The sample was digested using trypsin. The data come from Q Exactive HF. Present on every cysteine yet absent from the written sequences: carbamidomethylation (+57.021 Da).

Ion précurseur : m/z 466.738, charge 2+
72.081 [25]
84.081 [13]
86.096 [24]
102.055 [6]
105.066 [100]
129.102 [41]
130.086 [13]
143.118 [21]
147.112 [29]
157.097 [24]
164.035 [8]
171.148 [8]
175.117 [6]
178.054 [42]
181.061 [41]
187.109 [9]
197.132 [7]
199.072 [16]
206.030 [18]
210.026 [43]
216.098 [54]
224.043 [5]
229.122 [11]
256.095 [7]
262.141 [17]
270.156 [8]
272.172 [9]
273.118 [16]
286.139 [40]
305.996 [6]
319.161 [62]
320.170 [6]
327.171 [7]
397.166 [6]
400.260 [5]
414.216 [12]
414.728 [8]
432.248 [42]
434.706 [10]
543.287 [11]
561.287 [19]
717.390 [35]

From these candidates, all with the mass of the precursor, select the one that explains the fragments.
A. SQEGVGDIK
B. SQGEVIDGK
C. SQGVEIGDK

Best fit: C
Compare the matched b and y ions: 4 for A, 6 for B and 8 for C.

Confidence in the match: 99%
Identified fragments: 72.081 (imm V) | 84.081 (imm K-NH3) | 86.096 (imm L/I) | 102.055 (imm E) | 129.102 (y1-H2O) | 130.086 (y1-NH3) | 147.112 (y1) | 157.097 (internal GV) | 199.072 (b2-NH3) | 216.098 (b2) | 256.095 (b3-NH3) | 262.141 (y2) | 273.118 (b3) | 286.139 (internal GVE) | 319.161 (y3) | 414.216 (y8-H2O^2) | 432.248 (y4) | 561.287 (y5) | 717.390 (y7)